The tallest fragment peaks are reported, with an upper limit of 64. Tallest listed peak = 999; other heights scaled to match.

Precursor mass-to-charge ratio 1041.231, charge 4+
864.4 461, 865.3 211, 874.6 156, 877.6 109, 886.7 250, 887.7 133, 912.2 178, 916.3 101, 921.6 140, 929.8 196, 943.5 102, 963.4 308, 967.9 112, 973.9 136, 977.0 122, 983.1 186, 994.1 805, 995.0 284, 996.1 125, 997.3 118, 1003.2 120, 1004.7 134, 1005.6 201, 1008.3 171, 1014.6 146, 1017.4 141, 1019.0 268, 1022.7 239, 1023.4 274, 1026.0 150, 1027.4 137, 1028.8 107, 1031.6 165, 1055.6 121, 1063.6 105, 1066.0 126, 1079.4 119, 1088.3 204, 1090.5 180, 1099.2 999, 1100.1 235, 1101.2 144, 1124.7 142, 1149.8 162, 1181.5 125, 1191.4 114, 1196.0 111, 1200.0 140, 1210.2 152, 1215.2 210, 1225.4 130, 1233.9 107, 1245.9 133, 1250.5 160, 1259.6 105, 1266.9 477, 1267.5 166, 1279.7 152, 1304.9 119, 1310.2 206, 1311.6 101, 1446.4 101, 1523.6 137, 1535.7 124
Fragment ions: y8+ = 864.4, y9+ +V = 963.4, y20++ = 1088.3, b10+ = 1055.6, b20++ = 994.1, b22++ +PI = 1099.2, y8+ isotope = 865.3
Peptide: FKTPENPAGLGGEVSSTVSQPIPEESEDEGEVDETGVESK with an M+1 precursor, 30%; else FKTPENPAGLGGEVSSTVSQ(deam)PIPEESEDEGEVDETGVESK, 10%
Neutral mass: 4160.895 Da (M+1 peak)

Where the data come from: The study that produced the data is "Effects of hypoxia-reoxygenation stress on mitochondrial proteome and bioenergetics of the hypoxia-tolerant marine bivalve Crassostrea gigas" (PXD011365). Species sampled: Magallana gigas. Recorded for this sample: material: gill mitochondria; extract: phosphoprotein-enriched mitochondrial proteins. Enzyme: trypsin. The fragment scans are low resolution (about ±0.5 m/z).